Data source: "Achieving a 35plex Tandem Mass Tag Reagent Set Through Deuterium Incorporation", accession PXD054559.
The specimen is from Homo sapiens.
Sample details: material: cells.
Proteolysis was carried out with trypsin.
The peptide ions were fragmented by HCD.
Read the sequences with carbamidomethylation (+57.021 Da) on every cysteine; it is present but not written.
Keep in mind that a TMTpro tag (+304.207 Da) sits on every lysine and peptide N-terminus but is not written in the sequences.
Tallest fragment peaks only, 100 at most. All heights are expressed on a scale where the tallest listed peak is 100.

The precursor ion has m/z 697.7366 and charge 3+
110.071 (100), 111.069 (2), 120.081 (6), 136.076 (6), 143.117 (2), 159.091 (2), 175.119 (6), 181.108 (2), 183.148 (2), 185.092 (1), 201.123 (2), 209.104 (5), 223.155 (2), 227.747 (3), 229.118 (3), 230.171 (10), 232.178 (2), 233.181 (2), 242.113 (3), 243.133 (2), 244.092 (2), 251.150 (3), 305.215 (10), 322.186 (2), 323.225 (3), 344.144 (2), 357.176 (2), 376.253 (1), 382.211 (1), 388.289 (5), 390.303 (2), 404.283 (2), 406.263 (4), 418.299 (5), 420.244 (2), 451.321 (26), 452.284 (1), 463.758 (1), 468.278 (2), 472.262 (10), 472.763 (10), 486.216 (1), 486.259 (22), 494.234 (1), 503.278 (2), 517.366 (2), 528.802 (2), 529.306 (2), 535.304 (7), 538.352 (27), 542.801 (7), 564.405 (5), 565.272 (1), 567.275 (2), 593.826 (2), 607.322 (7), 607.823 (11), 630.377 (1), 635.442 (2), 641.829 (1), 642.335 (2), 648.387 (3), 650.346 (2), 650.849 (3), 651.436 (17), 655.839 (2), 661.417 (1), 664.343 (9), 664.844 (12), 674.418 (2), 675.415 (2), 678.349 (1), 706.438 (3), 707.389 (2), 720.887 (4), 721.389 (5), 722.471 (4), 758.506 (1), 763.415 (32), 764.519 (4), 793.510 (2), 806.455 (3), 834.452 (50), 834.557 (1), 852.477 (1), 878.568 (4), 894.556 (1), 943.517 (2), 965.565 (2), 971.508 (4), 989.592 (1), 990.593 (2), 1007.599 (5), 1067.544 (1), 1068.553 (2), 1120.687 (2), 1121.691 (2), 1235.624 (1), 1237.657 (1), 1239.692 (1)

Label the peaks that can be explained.
  451.32 y1
  538.35 y2
  651.44 y3
  764.52 y4
  878.57 y5
  1007.60 y6
  1120.69 y7
  406.26 b1
  535.30 b2
  648.39 b3
  763.42 b4
  834.45 b5
  971.51 b6
  486.26 b6^2
  542.80 b7^2
  607.32 b8^2
  664.34 b9^2
  720.89 b10^2
  989.59 y6-H2O
  630.38 b3-H2O
  806.46 a5
  943.52 a6
  181.11 int(AH-CO)
  201.12 int(LS)
  209.10 int(AH)
  223.16 int(HL-CO)
  229.12 int(LD)
  243.13 int(EL)
  244.09 int(EN)
  251.15 int(HL)
  322.19 int(AHL)
  357.18 int(LEN)
  494.23 int(HLEN)
  110.07 imm. H
  305.22 intact tag
  607.82 b8^2 M+1
  664.84 b9^2 M+1
  721.39 b10^2 M+1
  990.59 y6-H2O M+1
  1121.69 y7 M+1

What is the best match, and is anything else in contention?
TELDAHLENLLSK
Assignment confidence: high, 99%
Other possibilities: none

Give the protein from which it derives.
Endophilin-B1 (SH3GLB1, Q9Y371), residues 36 to 48.

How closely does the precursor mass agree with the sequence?
Calculated m/z 697.7362 implies an error of +0.5 ppm.

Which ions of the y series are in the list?
y1, y2, y3, y4, y5, y6 and y7.